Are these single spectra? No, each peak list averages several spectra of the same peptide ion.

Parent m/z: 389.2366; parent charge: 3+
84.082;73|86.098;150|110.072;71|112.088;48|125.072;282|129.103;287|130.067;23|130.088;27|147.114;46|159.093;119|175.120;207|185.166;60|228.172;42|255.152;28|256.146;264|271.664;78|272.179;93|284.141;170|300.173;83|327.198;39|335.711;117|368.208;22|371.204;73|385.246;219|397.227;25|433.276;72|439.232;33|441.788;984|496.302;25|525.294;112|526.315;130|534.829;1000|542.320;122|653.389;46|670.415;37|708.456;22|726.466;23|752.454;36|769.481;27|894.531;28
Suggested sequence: PWLVKPNRR
Match probability: 0.99
Mods: none
Formula: C54H88N18O11
Monoisotopic mass: 1164.6880 Da
Backbone bonds with an ion: 6 of 8
Protein's organism: Escherichia coli
Order not fixed by the main ion series: P6-R8
Matched peaks:
| m/z | ion |
|---|---|
| 534.829 | y8^2 |
| 441.788 | y7^2 |
| 256.146 | a2 |
| 385.246 | y6^2 |
| 175.120 | y1 |
| 284.141 | b2 |
| 86.098 | immonium L/I |
| 526.315 | y8-NH3^2 |
| 542.320 | y4 |
| 159.093 | immonium W |
| 335.711 | y5^2 |
| 525.294 | y4-NH3 |
| 272.179 | WL-CO internal |
| 300.173 | WL internal |
| 271.664 | y4^2 |
| 84.082 | immonium K-NH3 |
| 433.276 | y7-NH3^2 |
| 112.088 | immonium R-NH3 |
| 653.389 | y5-NH3 |
| 228.172 | VK internal |
| 327.198 | y5-NH3^2 |
| 670.415 | y5 |
| 752.454 | y6-NH3 |
| 769.481 | y6 |
| 397.227 | b3 |
| 496.302 | KPNR internal |
| 368.208 | PNR internal |

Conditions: The biological material was derived from Escherichia coli. Fragmentation method: HCD.